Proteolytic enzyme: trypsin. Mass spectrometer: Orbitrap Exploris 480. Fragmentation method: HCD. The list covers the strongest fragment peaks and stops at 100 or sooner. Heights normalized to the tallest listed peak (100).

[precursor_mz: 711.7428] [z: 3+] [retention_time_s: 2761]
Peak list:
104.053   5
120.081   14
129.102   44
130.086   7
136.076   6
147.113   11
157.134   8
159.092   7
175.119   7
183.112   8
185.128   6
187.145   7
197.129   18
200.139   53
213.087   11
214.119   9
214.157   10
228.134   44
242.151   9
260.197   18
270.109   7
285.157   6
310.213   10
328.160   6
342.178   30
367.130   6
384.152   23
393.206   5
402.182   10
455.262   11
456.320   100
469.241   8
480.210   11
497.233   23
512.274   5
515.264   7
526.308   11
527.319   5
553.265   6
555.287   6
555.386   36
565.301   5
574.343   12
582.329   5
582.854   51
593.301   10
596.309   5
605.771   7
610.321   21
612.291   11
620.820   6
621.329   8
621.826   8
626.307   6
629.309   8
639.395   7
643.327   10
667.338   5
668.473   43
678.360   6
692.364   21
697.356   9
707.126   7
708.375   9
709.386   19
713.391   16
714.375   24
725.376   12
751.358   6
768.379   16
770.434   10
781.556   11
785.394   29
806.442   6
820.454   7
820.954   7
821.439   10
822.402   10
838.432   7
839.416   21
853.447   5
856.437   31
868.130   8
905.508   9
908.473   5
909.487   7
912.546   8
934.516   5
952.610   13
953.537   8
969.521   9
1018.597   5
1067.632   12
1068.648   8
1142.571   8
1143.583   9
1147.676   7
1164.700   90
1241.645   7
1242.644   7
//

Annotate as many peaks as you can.
147.113 y1+, 260.197 y2+, 456.320 y4+, 555.386 y5+, 668.473 y6+, 781.556 y7+, 952.610 y9+, 1164.700 y11+, 582.854 y11++, 639.395 y12++, 953.537 y19++, 228.134 b2+, 342.178 b3+, 455.262 b4+, 643.327 b6+, 785.394 b8+, 856.437 b9+, 969.521 b10+, 129.102 y1-H2O+, 130.086 y1-NH3+, 1147.676 y11-NH3+, 574.343 y11-NH3++, 768.379 b8-NH3+, 838.432 b9-H2O+, 839.416 b9-NH3+, 200.139 a2+, 157.134 int. AL-CO, 185.128 int. AL, 197.129 int. VP, 213.087 int. PD, 214.119 int. AAA, 270.109 int. PDG, 285.157 int. NIG, 310.213 int. IVP, 384.152 int. PDGN, 497.233 int. PDGNL, 610.321 int. PDGNLI, 104.053 immonium M

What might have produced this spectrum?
{"NINIGMAAALPDGNLIVPVIK": 0.99}

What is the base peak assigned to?
mz=456.320; ion=y4+; description=the last 4 residues (PVIK), charge 1+

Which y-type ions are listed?
y1, y2, y4, y5, y6, y7, y9, y11, y12 and y19.

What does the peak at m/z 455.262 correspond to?
The signal at m/z 455.262 is annotated b4+: the first 4 residues (NINI), charge 1+.

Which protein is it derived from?
Dihydrolipoamide acetyltransferase component of pyruvate dehydrogenase complex (Celly_0487, F0R9Z3, Cellulophaga lytica), residues 304 to 324.